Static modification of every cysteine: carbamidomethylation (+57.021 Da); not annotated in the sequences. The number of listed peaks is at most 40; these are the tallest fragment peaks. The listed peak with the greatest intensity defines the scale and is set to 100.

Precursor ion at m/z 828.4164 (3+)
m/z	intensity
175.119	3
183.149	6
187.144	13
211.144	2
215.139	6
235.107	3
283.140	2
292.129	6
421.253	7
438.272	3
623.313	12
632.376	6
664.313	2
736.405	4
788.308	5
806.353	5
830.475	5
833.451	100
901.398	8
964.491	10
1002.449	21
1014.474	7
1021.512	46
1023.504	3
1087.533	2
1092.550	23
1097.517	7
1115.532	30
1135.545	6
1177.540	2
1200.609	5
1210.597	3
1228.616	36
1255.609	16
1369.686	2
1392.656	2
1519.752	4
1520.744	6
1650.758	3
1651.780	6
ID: TISDDRGQELLYAGMPISDVFR
Certainty: confident, 99%
Mods: none; Formula: C108H171N29O36S; Error: +4.5 ppm; Bonds covered: 12 of 21; Specificity: one end was not made by the enzyme
Labelled peaks: 175.119 is y1, 183.149 is PI-CO internal, 187.144 is a2, 211.144 is PI internal, 215.139 is b2, 235.107 is YA internal, 292.129 is YAG internal, 421.253 is y3, 623.313 is y5, 736.405 is y6, 833.451 is y7, 964.491 is y8, 1002.449 is b9, 1021.512 is y9, 1087.533 is a10, 1092.550 is y10, 1097.517 is b10-H2O, 1115.532 is b10, 1210.597 is b11-H2O, 1228.616 is b11, 1255.609 is y11

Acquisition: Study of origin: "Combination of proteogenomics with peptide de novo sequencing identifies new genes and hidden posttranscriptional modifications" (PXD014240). The sample was obtained from Sordaria macrospora. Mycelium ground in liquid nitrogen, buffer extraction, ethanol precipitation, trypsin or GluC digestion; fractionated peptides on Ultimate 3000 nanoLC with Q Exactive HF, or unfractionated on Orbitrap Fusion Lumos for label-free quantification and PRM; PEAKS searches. Sample details: strain: R19027 (wild type); genotype: wild type; genome: PRJNA391581; material: mycelium; time: 7 days; medium: BMM liquid medium; method: trypsin digestion, pH 8. The protease used was trypsin.